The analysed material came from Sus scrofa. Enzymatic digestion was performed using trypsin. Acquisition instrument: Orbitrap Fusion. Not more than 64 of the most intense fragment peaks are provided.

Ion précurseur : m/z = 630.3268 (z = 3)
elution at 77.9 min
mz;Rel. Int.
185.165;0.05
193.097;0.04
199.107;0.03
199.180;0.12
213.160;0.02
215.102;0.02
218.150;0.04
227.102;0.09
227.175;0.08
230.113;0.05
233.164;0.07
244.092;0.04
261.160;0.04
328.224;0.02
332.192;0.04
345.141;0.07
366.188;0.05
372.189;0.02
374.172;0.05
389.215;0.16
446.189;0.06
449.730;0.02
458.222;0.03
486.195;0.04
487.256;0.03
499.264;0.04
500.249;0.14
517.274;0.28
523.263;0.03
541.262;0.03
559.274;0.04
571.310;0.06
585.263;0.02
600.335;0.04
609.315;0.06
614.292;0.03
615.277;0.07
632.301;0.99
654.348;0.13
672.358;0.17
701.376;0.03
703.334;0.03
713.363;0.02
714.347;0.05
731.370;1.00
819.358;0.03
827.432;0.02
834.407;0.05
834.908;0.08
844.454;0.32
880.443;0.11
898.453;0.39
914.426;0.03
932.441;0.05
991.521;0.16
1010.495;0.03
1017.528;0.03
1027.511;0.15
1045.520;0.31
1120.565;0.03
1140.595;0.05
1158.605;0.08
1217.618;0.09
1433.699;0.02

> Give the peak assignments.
{"y7": 731.37, "y6": 632.30, "b8": 898.45, "y8": 844.45, "b9": 1045.52, "y5": 517.27, "b6": 672.36, "y4": 389.22, "y9": 991.52, "b9-H2O": 1027.51, "y5-NH3": 500.25, "b6-H2O": 654.35, "a2": 199.18, "b8-H2O": 880.44, "internal PE": 227.10, "y11": 1217.62, "b10": 1158.61, "b2": 227.18, "internal TQD": 345.14, "internal FL-CO": 233.16, "y6-NH3": 615.28, "internal TQDT": 446.19, "b5": 571.31, "y11++": 609.32, "internal LV-CO": 185.17, "b10-H2O": 1140.60, "internal PEF": 374.17, "y7-NH3": 714.35, "y7++": 366.19, "internal TQ": 230.11, "internal FL": 261.16, "y3": 332.19, "internal QD": 244.09, "y2": 218.15, "y9-H2O++": 487.26, "y10": 1120.57, "internal TP": 199.11, "y6-H2O": 614.29, "internal LTQD": 458.22, "a9": 1017.53, "internal LV": 213.16, "internal VD": 215.10, "y7-H2O": 713.36, "y8-NH3": 827.43, "y13": 1433.70, "b3": 328.22, "y4-NH3": 372.19}

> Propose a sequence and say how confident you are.
1. ILTQDTPEFLVDQGNAK	almost certain